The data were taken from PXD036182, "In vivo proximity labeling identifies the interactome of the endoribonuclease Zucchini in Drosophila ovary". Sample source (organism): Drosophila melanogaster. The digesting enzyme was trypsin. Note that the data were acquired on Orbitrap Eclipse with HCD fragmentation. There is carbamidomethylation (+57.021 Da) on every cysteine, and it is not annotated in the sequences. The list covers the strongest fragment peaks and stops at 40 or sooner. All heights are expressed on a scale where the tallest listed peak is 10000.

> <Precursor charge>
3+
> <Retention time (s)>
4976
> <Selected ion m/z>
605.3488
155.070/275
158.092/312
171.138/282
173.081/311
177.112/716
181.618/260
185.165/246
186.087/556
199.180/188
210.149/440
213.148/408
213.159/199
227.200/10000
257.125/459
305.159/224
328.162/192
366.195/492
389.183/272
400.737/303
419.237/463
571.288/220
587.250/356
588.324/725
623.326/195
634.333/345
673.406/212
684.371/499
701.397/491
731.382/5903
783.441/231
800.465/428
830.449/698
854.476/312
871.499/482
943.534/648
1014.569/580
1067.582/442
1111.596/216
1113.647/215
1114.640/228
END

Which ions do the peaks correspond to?
419.237 [y_3 +PFR], 634.333 [y_5 +SQ], 731.382 [y_6 +P], 366.195 [y_6++], 830.449 [y_7 +V], 943.534 [y_8 +L], 1014.569 [y_9 +A], 1113.647 [y_10 +V], 186.087 [b_2 +NA], 257.125 [b_3 +A], 328.162 [b_4 +A], 701.397 [b_7 +FLL], 800.465 [b_8 +V], 871.499 [b_9 +A], 305.159 [y_2-NH3], 571.288 [b_6-NH3], 684.371 [b_7-NH3], 783.441 [b_8-NH3], 854.476 [b_9-NH3], 158.092 [a_2], 673.406 [a_7], 185.165 [internal LV-CO], 213.159 [internal LV], 1114.640 [y_10 isotope]

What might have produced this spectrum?
NAAAFLLVALVPSQPFR (confidence 99%)

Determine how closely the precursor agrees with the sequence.
We calculate m/z 605.3490, so the error is -0.3 ppm.

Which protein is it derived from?
Ubiquitin carboxyl-terminal hydrolase puf (puf, Q9VC56), residues 2956 to 2972.

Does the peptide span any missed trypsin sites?
No site was missed.

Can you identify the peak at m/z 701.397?
The annotation at m/z 701.397 is b_7, which stands for the first 7 residues (NAAAFLL), charge 1+.